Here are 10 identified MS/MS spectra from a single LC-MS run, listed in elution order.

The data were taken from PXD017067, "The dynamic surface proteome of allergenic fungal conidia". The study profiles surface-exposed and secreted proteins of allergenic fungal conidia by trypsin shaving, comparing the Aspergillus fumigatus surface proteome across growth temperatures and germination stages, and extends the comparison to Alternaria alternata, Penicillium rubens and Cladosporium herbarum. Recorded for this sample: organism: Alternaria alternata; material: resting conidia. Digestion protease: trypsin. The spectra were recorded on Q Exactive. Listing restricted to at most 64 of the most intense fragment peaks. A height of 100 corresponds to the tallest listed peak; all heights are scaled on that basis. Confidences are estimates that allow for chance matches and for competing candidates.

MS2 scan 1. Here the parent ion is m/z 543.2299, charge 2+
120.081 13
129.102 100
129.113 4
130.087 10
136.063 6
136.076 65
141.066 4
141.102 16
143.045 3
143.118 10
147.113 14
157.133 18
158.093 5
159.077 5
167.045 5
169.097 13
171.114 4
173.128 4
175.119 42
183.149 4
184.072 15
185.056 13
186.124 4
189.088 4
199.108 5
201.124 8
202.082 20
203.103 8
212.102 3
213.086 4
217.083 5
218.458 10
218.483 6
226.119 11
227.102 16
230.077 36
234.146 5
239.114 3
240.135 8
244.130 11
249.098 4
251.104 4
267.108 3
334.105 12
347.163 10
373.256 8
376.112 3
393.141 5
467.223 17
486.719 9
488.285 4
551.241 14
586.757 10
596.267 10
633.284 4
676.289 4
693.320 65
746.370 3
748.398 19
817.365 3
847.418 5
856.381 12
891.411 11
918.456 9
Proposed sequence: NDYPEYER
Estimated confidence: 0.99
Measured neutral mass: 1084.445 Da; Termini: one end was not made by the enzyme
Assigned peaks: 136.076 is Imm-Y | 693.320 is y5 | 175.119 is y1 | 230.077 is b2 | 202.082 is a2 | 467.223 is y3 | 856.381 is y6 | 347.163 is y5++ | 596.267 is y4 | 158.093 is y1-NH3 | 393.141 is b3 | 129.113 is Imm-R | 676.289 is y5-NH3 | 376.112 is b3-NH3

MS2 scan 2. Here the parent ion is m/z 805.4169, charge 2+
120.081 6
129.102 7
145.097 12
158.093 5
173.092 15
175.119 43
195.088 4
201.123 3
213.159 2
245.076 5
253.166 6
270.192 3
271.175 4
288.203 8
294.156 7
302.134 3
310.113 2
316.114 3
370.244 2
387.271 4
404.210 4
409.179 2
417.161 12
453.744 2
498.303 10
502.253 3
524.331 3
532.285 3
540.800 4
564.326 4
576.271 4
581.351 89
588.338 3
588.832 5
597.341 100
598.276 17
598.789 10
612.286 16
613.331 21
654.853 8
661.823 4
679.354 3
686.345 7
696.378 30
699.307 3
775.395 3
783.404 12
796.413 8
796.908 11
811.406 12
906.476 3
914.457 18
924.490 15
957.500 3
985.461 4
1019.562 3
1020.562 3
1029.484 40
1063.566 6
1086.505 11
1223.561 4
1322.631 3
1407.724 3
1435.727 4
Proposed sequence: TAEDIRIDDGHVLR
Estimated confidence: 0.99
Measured neutral mass: 1608.819 Da; Termini: one end was not made by the enzyme
Assigned peaks: 597.341 is y10++ | 581.351 is y5 | 175.119 is y1 | 1029.484 is b9 | 696.378 is y6 | 914.457 is b8 | 612.286 is b11++ | 173.092 is b2 | 924.490 is y8 | 145.097 is a2 | 417.161 is b4 | 811.406 is y7 | 796.908 is parent-NH3++ | 1086.505 is b10 | 498.303 is int(DIRI) | 654.853 is y11++ | 796.413 is parent-H2O++ | 288.203 is y2 | 294.156 is int(GHV) | 686.345 is b6 | 1063.566 is y9-NH3 | 158.093 is y1-NH3 | 588.832 is y10-NH3++ | 245.076 is int(ED) | 1223.561 is b11 | 195.088 is int(GH) | 387.271 is y3 | 271.175 is y2-NH3 | 540.800 is y9++ | 661.823 is b12++ | 564.326 is y5-NH3 | 1435.727 is b13 | 588.338 is y10-H2O++ | 906.476 is y8-H2O | 302.134 is b3 | 1322.631 is b12 | 1407.724 is a13 | 524.331 is y4 | 532.285 is y9-NH3++ | 679.354 is y6-NH3 | 316.114 is int(AED) | 270.192 is y2-H2O | 310.113 is int(DGH) | 453.744 is y8-H2O++ | 370.244 is y3-NH3 | 213.159 is int(VL)

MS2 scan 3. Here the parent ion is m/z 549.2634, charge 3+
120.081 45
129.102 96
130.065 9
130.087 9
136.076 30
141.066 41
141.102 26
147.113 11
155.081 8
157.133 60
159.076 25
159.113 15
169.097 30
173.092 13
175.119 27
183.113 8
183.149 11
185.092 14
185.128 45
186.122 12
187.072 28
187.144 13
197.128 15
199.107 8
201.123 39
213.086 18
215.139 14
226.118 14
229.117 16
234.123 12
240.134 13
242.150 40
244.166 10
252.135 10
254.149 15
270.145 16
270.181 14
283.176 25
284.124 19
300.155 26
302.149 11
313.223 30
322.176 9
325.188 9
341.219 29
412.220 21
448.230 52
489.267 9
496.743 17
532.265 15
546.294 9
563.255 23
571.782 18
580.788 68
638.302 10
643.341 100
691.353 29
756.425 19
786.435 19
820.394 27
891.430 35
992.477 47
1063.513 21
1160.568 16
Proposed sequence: ADLADPATAEKDWSR
Estimated confidence: 0.99
Measured neutral mass: 1644.768 Da; Termini: one end was not made by the enzyme
Assigned peaks: 580.788 is y10++ | 448.230 is y3 | 992.477 is y8 | 891.430 is y7 | 691.353 is y5 | 187.072 is b2 | 175.119 is y1 | 820.394 is y6 | 300.155 is b3 | 159.076 is a2 | 563.255 is y4 | 1063.513 is y9 | 284.124 is int(ADP) | 571.782 is y10-H2O++ | 496.743 is y8++ | 270.145 is int(PAT) | 1160.568 is y10 | 532.265 is y9++ | 252.135 is int(PAT-H2O) | 638.302 is y11++

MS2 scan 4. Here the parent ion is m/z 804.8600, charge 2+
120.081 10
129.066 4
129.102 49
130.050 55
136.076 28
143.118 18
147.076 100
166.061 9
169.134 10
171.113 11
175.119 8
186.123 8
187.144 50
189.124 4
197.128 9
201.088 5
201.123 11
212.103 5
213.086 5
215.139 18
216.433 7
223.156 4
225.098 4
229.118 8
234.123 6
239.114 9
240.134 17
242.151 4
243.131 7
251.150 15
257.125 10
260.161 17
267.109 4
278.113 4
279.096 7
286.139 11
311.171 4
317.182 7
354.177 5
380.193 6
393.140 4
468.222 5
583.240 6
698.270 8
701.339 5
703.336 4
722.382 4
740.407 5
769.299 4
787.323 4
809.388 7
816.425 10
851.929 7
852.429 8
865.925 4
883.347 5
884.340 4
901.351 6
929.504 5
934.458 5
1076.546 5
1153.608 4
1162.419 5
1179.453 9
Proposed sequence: EGGKNDDANYDIGLQ
Estimated confidence: 0.90
Measured neutral mass: 1607.705 Da; Termini: one end was not made by the enzyme
Assigned peaks: 147.076 is y1 | 130.050 is y1-NH3 | 136.076 is Imm-Y | 260.161 is y2 | 286.139 is int(DIG) | 1179.453 is b11 | 698.270 is b7-H2O | 243.131 is y2-NH3 | 317.182 is y3 | 883.347 is b9-H2O | 354.177 is b4-H2O | 468.222 is b5-H2O | 1162.419 is b11-NH3 | 242.151 is y2-H2O | 884.340 is b9-NH3 | 129.066 is y1-H2O | 787.323 is b8 | 393.140 is int(NYD)

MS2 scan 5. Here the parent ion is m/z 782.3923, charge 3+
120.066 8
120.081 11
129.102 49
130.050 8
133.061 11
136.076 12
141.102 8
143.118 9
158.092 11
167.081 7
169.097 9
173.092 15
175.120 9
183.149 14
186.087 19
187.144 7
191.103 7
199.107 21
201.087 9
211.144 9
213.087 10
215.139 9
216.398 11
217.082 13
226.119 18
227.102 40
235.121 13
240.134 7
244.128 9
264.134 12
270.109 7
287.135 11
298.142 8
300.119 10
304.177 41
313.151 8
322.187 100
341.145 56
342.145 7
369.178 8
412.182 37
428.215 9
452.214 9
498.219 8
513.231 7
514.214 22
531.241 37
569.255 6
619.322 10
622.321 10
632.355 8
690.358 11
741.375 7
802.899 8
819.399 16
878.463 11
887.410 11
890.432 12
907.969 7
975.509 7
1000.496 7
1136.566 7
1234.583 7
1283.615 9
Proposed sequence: ALHPAEAEATENKLEPLPENAT
Estimated confidence: 0.90
Measured neutral mass: 2344.155 Da; Termini: one end was not made by the enzyme
Assigned peaks: 322.187 is b3 | 341.145 is int(PEN) | 304.177 is b3-H2O | 412.182 is int(PENA) | 531.241 is y5 | 514.214 is y5-NH3 | 819.399 is b8 | 173.092 is y2-H2O | 890.432 is b9 | 287.135 is y3-H2O | 690.358 is b7 | 619.322 is b6 | 622.321 is int(PLPENA) | 298.142 is int(PAE) | 120.066 is y1 | 802.899 is b15++ | 498.219 is int(PAEAE) | 369.178 is int(PAEA) | 741.375 is y7 | 513.231 is y5-H2O | 191.103 is y2 | 907.969 is b17++ | 569.255 is int(PAEAEA)

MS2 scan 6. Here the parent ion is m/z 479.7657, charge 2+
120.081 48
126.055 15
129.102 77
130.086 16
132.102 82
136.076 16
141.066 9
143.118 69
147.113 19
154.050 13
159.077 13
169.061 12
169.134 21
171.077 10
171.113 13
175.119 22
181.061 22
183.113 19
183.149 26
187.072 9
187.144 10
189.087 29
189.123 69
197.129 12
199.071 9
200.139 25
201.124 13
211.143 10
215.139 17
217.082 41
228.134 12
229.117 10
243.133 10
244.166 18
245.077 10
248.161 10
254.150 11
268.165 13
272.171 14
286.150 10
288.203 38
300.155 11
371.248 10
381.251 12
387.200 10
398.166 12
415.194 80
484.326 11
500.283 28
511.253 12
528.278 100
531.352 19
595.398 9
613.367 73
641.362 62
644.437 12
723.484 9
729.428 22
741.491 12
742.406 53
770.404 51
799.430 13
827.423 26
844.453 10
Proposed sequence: REEIIEGL
Estimated confidence: 0.99
Measured neutral mass: 957.517 Da; Termini: one end was not made by the enzyme
Assigned peaks: 528.278 is b4 | 132.102 is y1 | 415.194 is b3 | 613.367 is a5 | 189.123 is y2 | 641.362 is b5 | 742.406 is a6 | 770.404 is b6 | 500.283 is a4 | 827.423 is b7 | 171.113 is y2-H2O | 799.430 is a7 | 398.166 is b3-NH3 | 511.253 is b4-NH3 | 300.155 is y3-H2O | 286.150 is b2 | 387.200 is a3

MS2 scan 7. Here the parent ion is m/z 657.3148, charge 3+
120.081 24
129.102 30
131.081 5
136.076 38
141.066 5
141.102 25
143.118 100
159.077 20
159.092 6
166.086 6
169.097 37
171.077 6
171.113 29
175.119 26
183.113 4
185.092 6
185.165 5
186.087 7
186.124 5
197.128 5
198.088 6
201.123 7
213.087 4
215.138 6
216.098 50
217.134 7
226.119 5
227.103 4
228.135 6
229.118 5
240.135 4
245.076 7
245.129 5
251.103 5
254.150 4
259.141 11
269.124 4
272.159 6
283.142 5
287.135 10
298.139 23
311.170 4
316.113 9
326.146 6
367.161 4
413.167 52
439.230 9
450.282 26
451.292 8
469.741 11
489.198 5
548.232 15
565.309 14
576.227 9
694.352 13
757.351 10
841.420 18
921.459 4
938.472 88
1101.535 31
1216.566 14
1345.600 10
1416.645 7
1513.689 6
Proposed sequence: GITGGAPAEDYPFEDFKR
Estimated confidence: 0.99
Measured neutral mass: 1968.923 Da; Termini: one end was not made by the enzyme
Assigned peaks: 143.118 is a2 | 938.472 is y7 | 413.167 is int(PAED) | 216.098 is int(TGG) | 136.076 is Imm-Y | 169.097 is int(AP) | 1101.535 is y8 | 171.113 is b2 | 450.282 is y3 | 175.119 is y1 | 141.102 is int(AP-CO) | 120.081 is Imm-F | 298.139 is int(PAE) | 159.077 is int(TG) | 841.420 is y6 | 565.309 is y4 | 1216.566 is y9 | 694.352 is y5 | 469.741 is y7++ | 1345.600 is y10 | 287.135 is int(TGGA) | 757.351 is y12++ | 576.227 is int(PAEDY) | 439.230 is b6-H2O | 316.113 is int(AED) | 217.134 is y3-NH3++ | 245.076 is int(ED) | 1416.645 is y11 | 186.087 is int(GGA) | 272.159 is b3 | 198.088 is int(TGG-H2O) | 215.138 is int(IT) | 1513.689 is y12 | 141.066 is int(TG-H2O) | 131.081 is int(TG-CO) | 226.119 is int(GAP) | 245.129 is int(PF) | 197.128 is int(IT-H2O) | 283.142 is int(GGAP) | 489.198 is int(PFED) | 311.170 is b4-H2O | 240.135 is int(APA) | 254.150 is b3-H2O

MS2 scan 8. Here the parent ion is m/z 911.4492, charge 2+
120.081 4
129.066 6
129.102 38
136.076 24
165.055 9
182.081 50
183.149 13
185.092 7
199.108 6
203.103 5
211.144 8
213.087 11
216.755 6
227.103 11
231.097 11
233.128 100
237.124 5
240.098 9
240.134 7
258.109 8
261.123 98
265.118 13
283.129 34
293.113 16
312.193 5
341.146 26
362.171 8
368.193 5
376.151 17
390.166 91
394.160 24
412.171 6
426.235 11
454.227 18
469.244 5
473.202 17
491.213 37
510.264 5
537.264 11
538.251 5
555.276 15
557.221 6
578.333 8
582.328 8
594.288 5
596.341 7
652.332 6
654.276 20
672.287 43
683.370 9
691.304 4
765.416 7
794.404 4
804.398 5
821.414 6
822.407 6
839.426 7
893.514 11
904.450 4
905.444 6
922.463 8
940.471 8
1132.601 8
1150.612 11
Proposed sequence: EQKPENITPIPYETY
Estimated confidence: 0.99
Measured neutral mass: 1820.884 Da; Termini: one end was not made by the enzyme
Assigned peaks: 390.166 is int(PYE) | 182.081 is y1 | 672.287 is y5 | 491.213 is int(PYET) | 283.129 is y2 | 341.146 is int(PEN) | 136.076 is Imm-Y | 394.160 is y3-H2O | 654.276 is y5-H2O | 454.227 is int(PENI) | 555.276 is int(PENIT) | 265.118 is y2-H2O | 426.235 is int(NITP) | 1150.612 is b10 | 240.098 is b2-H2O | 258.109 is b2 | 1132.601 is b10-H2O | 940.471 is b8 | 922.463 is b8-H2O | 839.426 is b7 | 652.332 is int(PENITP) | 821.414 is b7-H2O | 412.171 is y3 | 557.221 is y4-H2O | 594.288 is b5-H2O | 469.244 is int(KPEN) | 510.264 is b9-H2O++ | 312.193 is int(ITP) | 368.193 is b3-H2O

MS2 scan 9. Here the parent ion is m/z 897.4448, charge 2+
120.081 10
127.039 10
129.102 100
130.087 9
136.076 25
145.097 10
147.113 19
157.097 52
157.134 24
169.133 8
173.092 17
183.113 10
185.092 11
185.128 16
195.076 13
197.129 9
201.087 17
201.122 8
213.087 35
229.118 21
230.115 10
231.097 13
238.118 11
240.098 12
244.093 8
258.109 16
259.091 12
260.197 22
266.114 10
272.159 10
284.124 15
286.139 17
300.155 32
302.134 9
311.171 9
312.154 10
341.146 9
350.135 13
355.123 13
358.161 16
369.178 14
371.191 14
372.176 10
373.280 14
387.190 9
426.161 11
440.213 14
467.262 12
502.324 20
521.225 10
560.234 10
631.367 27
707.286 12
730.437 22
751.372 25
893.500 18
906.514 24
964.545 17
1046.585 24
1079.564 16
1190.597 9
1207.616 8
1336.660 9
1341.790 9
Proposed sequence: GVETAEQDAYVEEIIK
Estimated confidence: 0.99
Measured neutral mass: 1792.875 Da; Termini: one end was not made by the enzyme
Assigned peaks: 129.102 is a2 | 157.097 is b2 | 213.087 is int(ET-H2O) | 631.367 is y5 | 136.076 is Imm-Y | 260.197 is y2 | 730.437 is y6 | 229.118 is int(VE) | 502.324 is y4 | 147.113 is y1 | 893.500 is y7 | 286.139 is b3 | 964.545 is y8 | 173.092 is int(TA) | 201.087 is int(AE) | 358.161 is int(VEE) | 258.109 is int(EQ) | 1079.564 is y9 | 284.124 is int(ETA-H2O) | 373.280 is y3 | 440.213 is b5-H2O | 369.178 is b4-H2O | 231.097 is int(ET) | 350.135 is int(DAY) | 259.091 is int(EE) | 240.098 is int(EQ-H2O) | 372.176 is int(EEI) | 145.097 is int(TA-CO) | 521.225 is int(YVEE) | 230.115 is int(EQ-CO) | 1336.660 is y11 | 302.134 is int(ETA) | 387.190 is b4 | 1190.597 is y10-NH3 | 130.087 is y1-NH3 | 244.093 is int(QD) | 201.122 is int(VE-CO) | 1207.616 is y10

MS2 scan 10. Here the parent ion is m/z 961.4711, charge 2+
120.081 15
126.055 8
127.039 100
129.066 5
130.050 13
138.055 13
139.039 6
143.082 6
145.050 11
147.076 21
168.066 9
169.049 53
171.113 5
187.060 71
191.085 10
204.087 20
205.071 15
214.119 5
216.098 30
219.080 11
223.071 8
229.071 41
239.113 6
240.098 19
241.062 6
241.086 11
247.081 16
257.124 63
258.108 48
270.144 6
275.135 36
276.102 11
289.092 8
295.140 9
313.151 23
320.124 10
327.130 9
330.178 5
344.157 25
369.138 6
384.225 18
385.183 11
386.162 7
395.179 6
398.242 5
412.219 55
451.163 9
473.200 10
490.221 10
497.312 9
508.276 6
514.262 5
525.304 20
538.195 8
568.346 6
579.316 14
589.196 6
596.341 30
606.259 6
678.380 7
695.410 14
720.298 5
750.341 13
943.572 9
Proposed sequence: SMGFDSIPTNVIAVSQQQ
Estimated confidence: 0.85
Measured neutral mass: 1920.928 Da; Termini: one end was not made by the enzyme
Assigned peaks: 257.124 is y2-H2O | 258.108 is y2-NH3 | 275.135 is y2 | 147.076 is y1 | 120.081 is Imm-F | 130.050 is y1-NH3 | 219.080 is b2 | 385.183 is y3-H2O | 276.102 is b3 | 490.221 is y4 | 191.085 is a2 | 473.200 is y4-NH3 | 538.195 is b5 | 129.066 is y1-H2O | 720.298 is b7-H2O